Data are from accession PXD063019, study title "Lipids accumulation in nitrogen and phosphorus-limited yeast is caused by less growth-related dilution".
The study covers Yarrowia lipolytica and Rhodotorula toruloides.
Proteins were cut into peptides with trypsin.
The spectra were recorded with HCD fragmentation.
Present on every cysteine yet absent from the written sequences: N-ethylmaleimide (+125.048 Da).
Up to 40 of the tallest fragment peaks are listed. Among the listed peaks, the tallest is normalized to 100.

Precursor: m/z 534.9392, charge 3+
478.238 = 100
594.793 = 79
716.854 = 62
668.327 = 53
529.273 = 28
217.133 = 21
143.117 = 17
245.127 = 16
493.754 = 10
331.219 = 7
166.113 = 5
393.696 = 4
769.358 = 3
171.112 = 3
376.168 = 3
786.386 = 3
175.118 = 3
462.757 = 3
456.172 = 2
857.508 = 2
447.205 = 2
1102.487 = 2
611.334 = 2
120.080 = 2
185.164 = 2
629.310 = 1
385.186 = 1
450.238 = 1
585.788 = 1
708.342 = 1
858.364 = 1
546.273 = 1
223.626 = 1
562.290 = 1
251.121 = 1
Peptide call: GLPFMASIPNEDRR [99%]
PTMs: none
Elemental formula: C69H111N21O21S
Monoisotopic mass: 1601.7984 Da
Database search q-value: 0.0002
Observed mass: 1601.796 Da
Ion assignments:
F immonium 120.080
a(2) 143.117
y(2)(2+) 166.113
b(2) 171.112
y(1) 175.118
int(PF-28) 217.133
y(3)(2+) 223.626
int(PF) 245.127
y(2) 331.219
int(PFM) 376.168
y(6)-17(2+) 385.186
y(6)(2+) 393.696
int(PFMA) 447.205
y(7)(2+) 450.238
int(PNED) 456.172
y(12)(3+) 478.238
y(8)(2+) 493.754
y(9)(2+) 529.273
b(5) 546.273
y(10)-18(2+) 585.788
y(10)(2+) 594.793
y(11)(2+) 668.327
y(12)-17(2+) 708.342
y(12)(2+) 716.854
y(6)-17 769.358
y(6) 786.386